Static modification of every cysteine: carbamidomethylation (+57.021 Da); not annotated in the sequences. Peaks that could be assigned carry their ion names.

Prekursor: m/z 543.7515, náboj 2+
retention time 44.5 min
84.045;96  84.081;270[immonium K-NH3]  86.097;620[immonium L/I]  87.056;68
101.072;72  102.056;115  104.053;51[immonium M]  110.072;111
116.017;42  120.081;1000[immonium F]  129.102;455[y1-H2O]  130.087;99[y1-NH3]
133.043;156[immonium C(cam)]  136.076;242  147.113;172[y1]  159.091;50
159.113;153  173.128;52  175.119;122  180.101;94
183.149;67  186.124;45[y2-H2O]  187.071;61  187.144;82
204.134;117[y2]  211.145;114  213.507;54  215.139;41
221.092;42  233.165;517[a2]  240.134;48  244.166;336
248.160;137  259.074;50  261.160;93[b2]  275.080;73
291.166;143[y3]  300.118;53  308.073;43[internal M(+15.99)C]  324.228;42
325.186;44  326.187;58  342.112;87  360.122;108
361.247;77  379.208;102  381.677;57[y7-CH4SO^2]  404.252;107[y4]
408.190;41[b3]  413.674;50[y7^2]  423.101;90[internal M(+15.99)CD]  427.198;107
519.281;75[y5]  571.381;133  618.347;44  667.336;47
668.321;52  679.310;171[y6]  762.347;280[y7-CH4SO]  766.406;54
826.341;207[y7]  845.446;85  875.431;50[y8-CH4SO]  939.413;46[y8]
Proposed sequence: FLM(+15.99)CDLSGK
Estimated probability: 99%
Monoisotopic mass: 1085.4886 Da | Explained intensity: 59% | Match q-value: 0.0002 | Organism: Dreissena polymorpha | Stretches of unproven order: none

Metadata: The origin of the sample is Dreissena polymorpha. Proteins were proteolysed with trypsin. The mass spectrometer used for acquisition was Q Exactive HF.